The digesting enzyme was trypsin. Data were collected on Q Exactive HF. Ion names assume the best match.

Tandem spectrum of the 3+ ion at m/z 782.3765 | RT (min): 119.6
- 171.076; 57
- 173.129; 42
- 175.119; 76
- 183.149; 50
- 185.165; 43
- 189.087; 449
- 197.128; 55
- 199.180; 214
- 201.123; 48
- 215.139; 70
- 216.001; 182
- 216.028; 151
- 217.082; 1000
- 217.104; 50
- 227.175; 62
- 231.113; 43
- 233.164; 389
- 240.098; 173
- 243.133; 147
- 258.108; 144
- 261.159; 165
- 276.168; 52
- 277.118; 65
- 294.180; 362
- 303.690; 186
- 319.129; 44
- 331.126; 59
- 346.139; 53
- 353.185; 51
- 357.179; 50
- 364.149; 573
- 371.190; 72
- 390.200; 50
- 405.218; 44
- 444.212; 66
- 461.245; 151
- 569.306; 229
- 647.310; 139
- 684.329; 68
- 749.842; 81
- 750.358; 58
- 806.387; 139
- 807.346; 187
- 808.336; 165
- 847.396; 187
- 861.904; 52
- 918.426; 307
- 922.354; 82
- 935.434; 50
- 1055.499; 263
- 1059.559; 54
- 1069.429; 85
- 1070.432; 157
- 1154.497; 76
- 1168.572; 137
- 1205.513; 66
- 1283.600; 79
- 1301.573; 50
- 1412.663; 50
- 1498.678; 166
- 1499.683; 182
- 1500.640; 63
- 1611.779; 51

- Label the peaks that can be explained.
  294.180  y2+ +FK
569.306  y4+ +FQ
684.329  y5+ +D
847.396  y6+ +Y
918.426  y7+ +A
1055.499  y8+ +H
1168.572  y9+ +L
1283.600  y10+ +D
1498.678  y12+ +SQ
749.842  y12++
1611.779  y13+ +L
806.387  y13++
217.082  b2+ +SE
364.149  b3+ +F
276.168  y2-H2O+
405.218  y3-NH3+
861.904  y14-NH3++
346.139  b3-H2O+
189.087  a2+
173.129  internal-LS-CO
201.123  internal-LS
215.139  internal-IE-CO
233.164  internal-FI-CO
240.098  internal-EQ-H2O
243.133  internal-IE
258.108  internal-EQ
261.159  internal-FI
277.118  internal-EF
331.126  internal-SQD
371.190  internal-IEQ
390.200  internal-EFI
1499.683  y12+ iso1

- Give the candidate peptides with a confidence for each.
  SEFIEQLSQDLHAYDFQFK (confidence 99%)

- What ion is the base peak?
  Assignment for m/z 217.082: b2+, i.e. the first 2 residues (SE), charge 1+.

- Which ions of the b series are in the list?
  b2 and b3.